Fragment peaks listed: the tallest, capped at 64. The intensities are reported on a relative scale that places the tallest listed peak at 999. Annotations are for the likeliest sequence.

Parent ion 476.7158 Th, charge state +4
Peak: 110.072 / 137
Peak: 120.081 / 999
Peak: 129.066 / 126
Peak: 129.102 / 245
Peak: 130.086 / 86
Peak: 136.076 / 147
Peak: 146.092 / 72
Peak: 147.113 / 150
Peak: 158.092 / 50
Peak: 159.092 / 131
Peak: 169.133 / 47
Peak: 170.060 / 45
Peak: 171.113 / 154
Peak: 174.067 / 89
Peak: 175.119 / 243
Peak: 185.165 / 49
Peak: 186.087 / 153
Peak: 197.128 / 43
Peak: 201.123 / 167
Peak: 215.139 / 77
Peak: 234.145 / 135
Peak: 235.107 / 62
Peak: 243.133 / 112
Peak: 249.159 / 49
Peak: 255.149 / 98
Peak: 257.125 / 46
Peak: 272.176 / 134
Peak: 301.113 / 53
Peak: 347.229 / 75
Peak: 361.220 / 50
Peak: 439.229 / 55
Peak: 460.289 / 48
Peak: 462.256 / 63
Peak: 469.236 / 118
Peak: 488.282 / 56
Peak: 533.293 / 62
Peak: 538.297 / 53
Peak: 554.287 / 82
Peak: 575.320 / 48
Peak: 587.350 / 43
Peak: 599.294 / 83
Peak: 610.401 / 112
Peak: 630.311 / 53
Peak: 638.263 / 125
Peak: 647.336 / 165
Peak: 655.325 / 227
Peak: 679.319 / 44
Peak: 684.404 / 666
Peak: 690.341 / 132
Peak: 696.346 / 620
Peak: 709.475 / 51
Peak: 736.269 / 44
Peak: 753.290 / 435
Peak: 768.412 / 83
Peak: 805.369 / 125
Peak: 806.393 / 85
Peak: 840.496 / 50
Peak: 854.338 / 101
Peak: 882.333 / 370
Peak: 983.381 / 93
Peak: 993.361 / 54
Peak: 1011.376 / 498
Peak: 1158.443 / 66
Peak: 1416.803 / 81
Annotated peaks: 147.113 y1, 234.145 y2, 347.229 y3, 462.256 y4, 533.293 y5, 647.336 y6, 638.263 b5, 753.290 b6, 882.333 b7, 1011.376 b8, 1158.443 b9, 129.102 y1-H2O, 130.086 y1-NH3, 630.311 y6-NH3, 736.269 b6-NH3, 993.361 b8-H2O, 854.338 a7, 983.381 a8, 301.113 internal NAD, 110.072 immonium H, 120.081 immonium F
Shortlist:
1. NRHDDDEEFVNADLSK (prob. 0.99)
Formula: C78H118N24O32; Theoretical neutral mass: 1902.8344 Da; Share of listed intensity explained: 44%; Backbone bonds with an ion: 11 of 15; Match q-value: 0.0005; Source protein: Bystin (LOC118262385, A0A9R0CUB5); Protein positions: 38-53; Observed mass: 1902.834 Da; Order taken from the database: N1-D5

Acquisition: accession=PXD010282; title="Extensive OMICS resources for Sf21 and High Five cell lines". The study's record names Spodoptera frugiperda and Trichoplusia ni. Sample details: strain: Sf21; material: cells; extract: tryptic peptides, high pH reversed-phase prefractionated; method: MaxQuant Andromeda peak list, HCD FTMS. The protein sample was treated with trypsin for digestion. Note that fragments of known charge are reported as if singly charged.